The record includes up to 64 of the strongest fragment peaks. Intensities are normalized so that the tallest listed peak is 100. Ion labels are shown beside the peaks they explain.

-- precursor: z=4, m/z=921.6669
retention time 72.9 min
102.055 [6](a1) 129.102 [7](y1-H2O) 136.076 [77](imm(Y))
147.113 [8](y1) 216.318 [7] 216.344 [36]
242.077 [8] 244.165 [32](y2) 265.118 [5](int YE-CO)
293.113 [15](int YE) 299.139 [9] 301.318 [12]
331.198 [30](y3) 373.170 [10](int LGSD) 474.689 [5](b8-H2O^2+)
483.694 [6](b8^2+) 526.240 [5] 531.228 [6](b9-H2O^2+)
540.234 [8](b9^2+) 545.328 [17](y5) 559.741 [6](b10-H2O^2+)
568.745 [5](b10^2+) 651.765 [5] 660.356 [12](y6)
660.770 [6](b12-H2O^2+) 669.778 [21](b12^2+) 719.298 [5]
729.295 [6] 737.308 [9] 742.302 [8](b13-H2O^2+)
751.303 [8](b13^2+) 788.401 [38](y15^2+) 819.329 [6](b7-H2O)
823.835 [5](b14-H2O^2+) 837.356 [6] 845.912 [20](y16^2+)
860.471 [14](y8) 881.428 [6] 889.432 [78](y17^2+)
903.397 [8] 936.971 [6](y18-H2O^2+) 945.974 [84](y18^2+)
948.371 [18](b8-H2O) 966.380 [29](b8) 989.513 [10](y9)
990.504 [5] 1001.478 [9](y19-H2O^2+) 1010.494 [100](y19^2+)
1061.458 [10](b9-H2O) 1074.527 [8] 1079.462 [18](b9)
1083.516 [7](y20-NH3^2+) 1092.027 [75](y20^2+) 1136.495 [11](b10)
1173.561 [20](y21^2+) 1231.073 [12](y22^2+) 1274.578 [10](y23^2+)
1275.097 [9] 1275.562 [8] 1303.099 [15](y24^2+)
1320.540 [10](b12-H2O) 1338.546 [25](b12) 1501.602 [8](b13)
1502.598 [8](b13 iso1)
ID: EDM[+15.9949]TRSTELGSDYYELSDSRGSAQESLDTISPK - near certain
Mods: oxidation on M3; Formula: C151H239N41O64S; Mass error: -1.2 ppm; Share of listed intensity explained: 86%; Bonds covered: 18 of 32; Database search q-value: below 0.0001

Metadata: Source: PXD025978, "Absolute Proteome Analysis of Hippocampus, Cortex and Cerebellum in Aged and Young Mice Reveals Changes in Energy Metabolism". The sample comes from Mus musculus. Sample details: strain: C57BL/10J; extract: SDS lysate, MED FASP LysC and trypsin digest. Enzyme: trypsin. Precursors were fragmented using HCD; instrument: Q Exactive HF.